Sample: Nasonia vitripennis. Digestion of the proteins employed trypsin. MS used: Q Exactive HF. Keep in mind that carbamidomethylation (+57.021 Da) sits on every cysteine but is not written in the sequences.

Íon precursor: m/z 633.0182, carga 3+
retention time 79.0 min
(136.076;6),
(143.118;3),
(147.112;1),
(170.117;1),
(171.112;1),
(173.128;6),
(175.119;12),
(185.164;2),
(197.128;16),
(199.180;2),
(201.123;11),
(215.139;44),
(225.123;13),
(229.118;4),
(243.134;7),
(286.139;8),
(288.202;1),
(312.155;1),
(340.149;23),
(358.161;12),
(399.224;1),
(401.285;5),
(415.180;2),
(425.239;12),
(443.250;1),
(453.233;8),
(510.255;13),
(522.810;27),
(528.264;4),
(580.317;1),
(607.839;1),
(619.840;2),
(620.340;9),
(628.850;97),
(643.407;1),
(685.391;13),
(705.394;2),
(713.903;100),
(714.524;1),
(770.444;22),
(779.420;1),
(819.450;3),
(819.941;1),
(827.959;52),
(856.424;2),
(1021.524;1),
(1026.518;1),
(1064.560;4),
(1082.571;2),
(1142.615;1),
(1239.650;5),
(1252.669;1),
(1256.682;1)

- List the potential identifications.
  EIDIGIPDSTGRLEILR
ID confidence: high

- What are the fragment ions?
  175.119 -> y1, 288.202 -> y2, 401.285 -> y3, 643.407 -> y5, 522.810 -> y9^2, 580.317 -> y10^2, 1256.682 -> y11, 628.850 -> y11^2, 685.391 -> y12^2, 713.903 -> y13^2, 770.444 -> y14^2, 827.959 -> y15^2, 243.134 -> b2, 358.161 -> b3, 528.264 -> b5, 1142.615 -> y10-NH3, 619.840 -> y11-H2O^2, 620.340 -> y11-NH3^2, 705.394 -> y13-NH3^2, 819.450 -> y15-NH3^2, 225.123 -> b2-H2O, 340.149 -> b3-H2O, 453.233 -> b4-H2O, 510.255 -> b5-H2O, 215.139 -> a2, 143.118 -> int(IG-CO), 171.112 -> int(IG), 201.123 -> int(ID-CO), 229.118 -> int(ID), 286.139 -> int(DIG), 399.224 -> int(IDIG)

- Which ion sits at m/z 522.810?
  Peak at m/z 522.810, assigned y9^2: the last 9 residues (STGRLEILR), charge 2+.

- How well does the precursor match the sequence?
  From the calculated m/z, 633.0178, an error of +0.6 ppm follows.